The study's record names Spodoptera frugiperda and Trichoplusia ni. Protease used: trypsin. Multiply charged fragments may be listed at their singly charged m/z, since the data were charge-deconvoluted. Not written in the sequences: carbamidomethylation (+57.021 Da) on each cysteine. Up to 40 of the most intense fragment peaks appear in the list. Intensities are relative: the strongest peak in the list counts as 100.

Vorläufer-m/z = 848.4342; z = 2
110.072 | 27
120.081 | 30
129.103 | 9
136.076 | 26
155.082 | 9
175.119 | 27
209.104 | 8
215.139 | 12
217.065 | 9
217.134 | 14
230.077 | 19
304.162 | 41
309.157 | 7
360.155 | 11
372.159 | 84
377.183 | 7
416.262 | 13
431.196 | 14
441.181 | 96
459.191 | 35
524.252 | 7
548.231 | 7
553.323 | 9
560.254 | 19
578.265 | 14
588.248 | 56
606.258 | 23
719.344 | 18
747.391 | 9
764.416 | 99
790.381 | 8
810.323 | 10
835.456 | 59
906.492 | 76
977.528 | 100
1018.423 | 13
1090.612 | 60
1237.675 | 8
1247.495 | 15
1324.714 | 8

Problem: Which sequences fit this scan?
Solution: [-17.0265]-QLM[+15.9949]SFLAAAPNHGLAR 0.99

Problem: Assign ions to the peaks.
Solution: y1 +R (175.119) | y4 +GLA (416.262) | y5 +H (553.323) | y7 +PN (764.416) | y8 +A (835.456) | y9 +A (906.492) | y10 +A (977.528) | y11 +L (1090.612) | y12 +F (1237.675) | y13 +S (1324.714) | b3 +[-17.0265]-QLM[+15.9949] (372.159) | b4 +S (459.191) | b5 +F (606.258) | b6 +L (719.344) | b7 +A (790.381) | y7-NH3 (747.391) | b4-H2O (441.181) | b5-H2O (588.248) | a4 (431.196) | a5 (578.265) | immonium H (110.072) | immonium F (120.081)

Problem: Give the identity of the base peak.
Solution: Peak at m/z 977.528, assigned y10: the last 10 residues (AAAPNHGLAR), charge 1+.

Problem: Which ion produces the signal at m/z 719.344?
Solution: m/z 719.344: b6, the first 6 residues (QLMSFL), charge 1+.

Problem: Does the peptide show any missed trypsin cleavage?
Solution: None present.